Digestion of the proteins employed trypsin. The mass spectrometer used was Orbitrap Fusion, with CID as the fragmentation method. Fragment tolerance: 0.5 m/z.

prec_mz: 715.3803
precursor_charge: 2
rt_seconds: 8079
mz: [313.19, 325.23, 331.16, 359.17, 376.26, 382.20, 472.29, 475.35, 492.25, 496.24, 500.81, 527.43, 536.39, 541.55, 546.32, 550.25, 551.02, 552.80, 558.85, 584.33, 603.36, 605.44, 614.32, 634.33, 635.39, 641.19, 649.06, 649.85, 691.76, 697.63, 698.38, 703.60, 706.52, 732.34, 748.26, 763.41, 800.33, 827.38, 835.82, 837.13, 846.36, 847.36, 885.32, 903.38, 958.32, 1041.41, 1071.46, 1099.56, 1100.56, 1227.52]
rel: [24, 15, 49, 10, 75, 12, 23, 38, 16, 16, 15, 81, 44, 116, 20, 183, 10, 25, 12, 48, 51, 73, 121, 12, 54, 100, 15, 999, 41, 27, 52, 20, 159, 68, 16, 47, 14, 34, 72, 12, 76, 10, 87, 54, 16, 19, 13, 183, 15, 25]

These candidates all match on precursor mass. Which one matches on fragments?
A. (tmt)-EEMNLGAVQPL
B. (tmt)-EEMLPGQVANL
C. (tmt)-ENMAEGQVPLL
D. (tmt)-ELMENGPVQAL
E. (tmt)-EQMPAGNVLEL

D, peptide (tmt)-ELMENGPVQAL. Matched b and y ions per candidate: 7 for A, 4 for B, 2 for C, 15 for D and 2 for E.

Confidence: high
Peak assignments: 527.43 = y5+; 584.33 = y6+; 698.38 = y7+; 827.38 = y8+; 472.29 = b2+; 603.36 = b3+; 732.34 = b4+; 846.36 = b5+; 903.38 = b6+; 1099.56 = b8+; 1227.52 = b9+; 313.19 = y3-H2O+; 885.32 = b6-H2O+; 706.52 = prec-H2O++; 847.36 = b5+ iso1; 1100.56 = b8+ iso1